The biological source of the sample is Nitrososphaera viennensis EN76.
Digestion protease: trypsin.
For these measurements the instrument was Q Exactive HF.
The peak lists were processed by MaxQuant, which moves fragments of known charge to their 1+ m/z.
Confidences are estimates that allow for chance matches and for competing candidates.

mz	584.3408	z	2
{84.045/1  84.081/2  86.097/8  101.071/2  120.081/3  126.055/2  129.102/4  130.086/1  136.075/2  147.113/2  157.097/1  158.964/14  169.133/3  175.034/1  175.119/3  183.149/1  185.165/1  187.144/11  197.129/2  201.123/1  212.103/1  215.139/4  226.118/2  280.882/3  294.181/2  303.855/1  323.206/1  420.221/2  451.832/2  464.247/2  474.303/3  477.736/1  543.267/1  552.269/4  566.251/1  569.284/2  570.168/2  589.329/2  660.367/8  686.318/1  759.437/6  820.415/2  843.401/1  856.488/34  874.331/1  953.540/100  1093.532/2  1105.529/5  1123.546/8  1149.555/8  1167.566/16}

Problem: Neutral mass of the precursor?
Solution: With 1.00728 as the proton mass, (m/z − 1.00728) × 2 = 1166.667 Da.

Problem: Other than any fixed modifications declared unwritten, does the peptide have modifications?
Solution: No modifications to list.

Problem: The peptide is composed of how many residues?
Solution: It has 11 residues.

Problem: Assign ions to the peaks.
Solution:
175.119,y1
474.303,y4
589.329,y5
660.367,y6
759.437,y7
856.488,y8
953.540,y9
215.139,b2
197.129,b2-H2O
294.181,b3-H2O
187.144,a2
201.123,internal TV
86.097,immonium L/I

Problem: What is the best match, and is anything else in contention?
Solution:
1. TIPPVADTVVR, probability 99%

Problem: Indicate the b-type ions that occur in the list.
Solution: b2.

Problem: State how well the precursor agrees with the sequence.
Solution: The calculated m/z equals 584.3402; accordingly, the error equals +1.0 ppm.

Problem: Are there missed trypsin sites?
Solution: No missed cleavages.

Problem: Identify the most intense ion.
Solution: That peak, m/z 953.540, is y9: the last 9 residues (PPVADTVVR), charge 1+.